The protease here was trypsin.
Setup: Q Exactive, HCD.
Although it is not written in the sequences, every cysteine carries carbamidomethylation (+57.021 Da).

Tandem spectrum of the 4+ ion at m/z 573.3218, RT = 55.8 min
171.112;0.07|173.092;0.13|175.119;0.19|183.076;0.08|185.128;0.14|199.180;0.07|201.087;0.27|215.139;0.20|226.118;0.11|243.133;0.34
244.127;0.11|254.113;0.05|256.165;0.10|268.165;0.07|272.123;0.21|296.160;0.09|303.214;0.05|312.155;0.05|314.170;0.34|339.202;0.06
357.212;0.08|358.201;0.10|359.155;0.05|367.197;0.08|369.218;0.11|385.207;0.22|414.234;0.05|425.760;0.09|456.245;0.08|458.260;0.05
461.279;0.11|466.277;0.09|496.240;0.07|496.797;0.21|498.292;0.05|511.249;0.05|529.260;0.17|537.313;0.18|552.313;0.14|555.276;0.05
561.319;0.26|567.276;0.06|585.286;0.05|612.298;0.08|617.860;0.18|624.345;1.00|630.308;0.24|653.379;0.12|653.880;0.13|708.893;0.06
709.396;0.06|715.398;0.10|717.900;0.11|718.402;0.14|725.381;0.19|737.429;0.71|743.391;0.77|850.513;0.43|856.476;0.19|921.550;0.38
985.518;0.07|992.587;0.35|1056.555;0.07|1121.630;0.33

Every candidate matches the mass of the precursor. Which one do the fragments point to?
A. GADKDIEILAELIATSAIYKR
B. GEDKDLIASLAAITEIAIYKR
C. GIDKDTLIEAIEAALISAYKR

The answer is C, GIDKDTLIEAIEAALISAYKR.

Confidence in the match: high
Identified fragments:
* 624.345 = y5
* 743.391 = b7
* 737.429 = y6
* 850.513 = y7
* 921.550 = y8
* 992.587 = y9
* 243.133 = int. IE
* 314.170 = int. IEA
* 1121.630 = y10
* 201.087 = int. EA
* 561.319 = y10++
* 630.308 = b6
* 385.207 = int. AIEA
* 272.123 = int. EAA
* 496.797 = y9++
* 215.139 = int. TL
* 856.476 = b8
* 175.119 = y1
* 725.381 = b7-H2O
* 617.860 = y11++
* 537.313 = y4
* 529.260 = b5
* 185.128 = int. AI
* 552.313 = y10-H2O++
* 718.402 = y13++ isotope
* 173.092 = int. EA-CO
* 653.880 = y12++ isotope
* 653.379 = y12++
* 244.127 = int. DK
* 369.218 = y6++
* 461.279 = y8++
* 717.900 = y13++
* 256.165 = int. AAL
* 715.398 = a7
* 466.277 = y3
* 425.760 = y7++
* 296.160 = int. IEA-H2O
* 183.076 = int. EA-H2O
* 612.298 = b6-H2O
* 357.212 = int. IDK
* 1056.555 = b10
* 171.112 = b2
* 985.518 = b9
* 709.396 = y13-H2O++ isotope
* 708.893 = y13-H2O++
* 511.249 = b5-H2O
* 359.155 = int. DKD
* 414.234 = b4
* 303.214 = y2
* 254.113 = int. EAA-H2O
* 458.260 = int. KDTL